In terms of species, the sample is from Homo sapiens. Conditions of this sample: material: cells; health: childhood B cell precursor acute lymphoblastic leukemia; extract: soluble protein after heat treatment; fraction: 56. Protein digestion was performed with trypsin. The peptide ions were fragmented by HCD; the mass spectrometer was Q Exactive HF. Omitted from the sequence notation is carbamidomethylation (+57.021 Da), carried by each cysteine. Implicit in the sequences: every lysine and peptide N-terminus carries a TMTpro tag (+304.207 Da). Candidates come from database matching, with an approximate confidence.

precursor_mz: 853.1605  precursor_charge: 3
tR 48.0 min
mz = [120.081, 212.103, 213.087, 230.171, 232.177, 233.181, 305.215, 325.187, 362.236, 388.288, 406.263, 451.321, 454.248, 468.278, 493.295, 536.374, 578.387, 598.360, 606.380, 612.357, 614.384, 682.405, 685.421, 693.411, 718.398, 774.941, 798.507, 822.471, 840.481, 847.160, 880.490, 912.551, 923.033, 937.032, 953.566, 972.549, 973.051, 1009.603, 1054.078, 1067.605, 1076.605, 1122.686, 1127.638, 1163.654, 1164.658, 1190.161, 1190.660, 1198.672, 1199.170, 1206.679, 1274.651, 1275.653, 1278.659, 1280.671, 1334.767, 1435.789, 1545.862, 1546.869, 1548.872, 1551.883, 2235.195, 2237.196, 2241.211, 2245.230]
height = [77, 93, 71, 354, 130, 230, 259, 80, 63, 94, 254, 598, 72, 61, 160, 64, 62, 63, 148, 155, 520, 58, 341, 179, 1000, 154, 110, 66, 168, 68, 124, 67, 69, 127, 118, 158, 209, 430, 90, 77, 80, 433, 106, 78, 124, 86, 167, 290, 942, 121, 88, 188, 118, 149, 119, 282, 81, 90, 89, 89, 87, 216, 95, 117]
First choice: TSLSFLNRPDLPNLAYK
Confidence: high
Modifications: only the fixed ones
Chemical formula: C105[13C]14H191N25[15N]4O32
Theoretical neutral mass: 2556.4561 Da
Precursor error: +1.4 ppm
Intensity explained: 62%
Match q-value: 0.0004
Source protein: Palmitoyl-protein thioesterase ABHD10, mitochondrial (ABHD10, Q9NUJ1)
Location: 53-69
Explained peaks:
mz,ion
718.398,b_10^2
451.321,y_1
614.384,y_2
1122.686,y_7
1009.603,y_6
685.421,y_3
1435.789,b_10
305.215,tag ion
406.263,b_1
973.051,b_15^2 iso1
693.411,b_4
840.481,b_5
493.295,b_2
972.549,b_15^2
612.357,b_8^2
774.941,b_11^2
606.380,b_3
937.032,b_14^2
880.490,b_13^2
1206.679,b_8-NH3
1334.767,y_9
953.566,b_6
798.507,y_4
212.103,internal PN
1054.078,b_16^2
1548.872,b_11
325.187,internal LPN
1076.605,y_16^2
1067.605,b_7
120.081,F immonium
213.087,internal PD
847.160,prec-H2O^3
912.551,y_5
822.471,b_5-H2O
578.387,a_3